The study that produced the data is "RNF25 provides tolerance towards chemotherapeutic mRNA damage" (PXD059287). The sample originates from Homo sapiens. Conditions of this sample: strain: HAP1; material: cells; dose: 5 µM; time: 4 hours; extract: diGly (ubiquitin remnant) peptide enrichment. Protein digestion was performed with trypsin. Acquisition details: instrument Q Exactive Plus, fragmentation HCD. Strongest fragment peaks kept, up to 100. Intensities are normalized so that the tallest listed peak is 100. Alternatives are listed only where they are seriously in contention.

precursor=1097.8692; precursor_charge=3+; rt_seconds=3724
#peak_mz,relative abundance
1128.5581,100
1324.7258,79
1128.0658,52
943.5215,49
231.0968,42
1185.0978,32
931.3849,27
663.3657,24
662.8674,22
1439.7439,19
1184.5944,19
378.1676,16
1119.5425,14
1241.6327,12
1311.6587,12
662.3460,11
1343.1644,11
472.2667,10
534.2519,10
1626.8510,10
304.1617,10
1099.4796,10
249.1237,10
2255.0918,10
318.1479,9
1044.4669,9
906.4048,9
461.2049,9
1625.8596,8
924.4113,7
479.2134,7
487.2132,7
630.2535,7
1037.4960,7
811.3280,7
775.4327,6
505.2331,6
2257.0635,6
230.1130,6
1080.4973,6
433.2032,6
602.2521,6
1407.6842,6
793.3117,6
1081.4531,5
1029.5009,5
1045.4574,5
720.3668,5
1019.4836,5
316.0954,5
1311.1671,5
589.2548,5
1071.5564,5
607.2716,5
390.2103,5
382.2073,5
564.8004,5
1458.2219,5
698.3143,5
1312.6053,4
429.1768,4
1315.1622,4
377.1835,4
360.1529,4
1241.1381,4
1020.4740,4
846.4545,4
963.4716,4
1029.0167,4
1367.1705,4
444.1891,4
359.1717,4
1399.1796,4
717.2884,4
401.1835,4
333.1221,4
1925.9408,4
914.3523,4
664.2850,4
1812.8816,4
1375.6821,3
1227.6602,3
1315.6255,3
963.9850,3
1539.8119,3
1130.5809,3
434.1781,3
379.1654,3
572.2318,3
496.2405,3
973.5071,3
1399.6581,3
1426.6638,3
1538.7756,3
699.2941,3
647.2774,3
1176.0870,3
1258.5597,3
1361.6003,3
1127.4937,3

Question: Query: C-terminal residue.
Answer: Residue: arginine (R).

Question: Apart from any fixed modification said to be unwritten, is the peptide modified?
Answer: Yes, report oxidation on M7.

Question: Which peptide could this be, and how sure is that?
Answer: TEFTQGM[+15.9949]ILPTMNGESVDPVGQPALKTEER 0.99

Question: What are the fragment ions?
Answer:
internal TQ 230.1130
b2 231.0968
internal FT 249.1237
y2 304.1617
internal GM[+15.9949]I 318.1479
internal QGM[+15.9949] 333.1221
internal FTQ-H2O 359.1717
b3-H2O 360.1529
internal FTQ 377.1835
b3 378.1676
internal PVGQ 382.2073
y3 433.2032
internal PTMN 444.1891
b4-H2O 461.2049
y8 2+ 472.2667
b4 479.2134
y4 534.2519
y10 2+ 564.8004
b5-H2O 589.2548
b5 607.2716
internal PTMNGE 630.2535
b6-NH3 647.2774
y5 662.3460
y12 2+ 662.8674
y12 2+ M+1 663.3657
b6 664.2850
y13 2+ 720.3668
y6 775.4327
b7-H2O 793.3117
b7 811.3280
y7 846.4545
b8-H2O 906.4048
b8 924.4113
y8 943.5215
y18 2+ 963.4716
b9-H2O 1019.4836
b9-NH3 1020.4740
y19 2+ 1029.0167
b9 1037.4960
y21-NH3 2+ 1119.5425
y21 2+ 1128.0658
y21 2+ M+1 1128.5581
y22-NH3 2+ 1176.0870
y22 2+ 1184.5944
y22 2+ M+1 1185.0978
y11 1227.6602
y23 2+ 1241.1381
y23 2+ M+1 1241.6327
y25-CH4SO 2+ 1311.1671
y25-CH4SO 2+ M+1 1311.6587
y12 1324.7258
y25 2+ 1343.1644
y13 1439.7439
y15 1625.8596
y15 M+1 1626.8510
y18 1925.9408
y21 2255.0918

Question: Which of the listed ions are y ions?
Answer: y2, y3, y4, y5, y6, y7, y8, y10, y11, y12, y13, y15, y18, y19, y21, y22, y23 and y25.

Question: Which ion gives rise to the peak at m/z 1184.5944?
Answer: The peak at m/z 1184.5944 is the ion y22 2+, which here means the last 22 residues (LPTMNGESVDPVGQPALKTEER), charge 2+.

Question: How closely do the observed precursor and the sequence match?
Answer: Error in ppm: +1.8 (calculated m/z 1097.8672).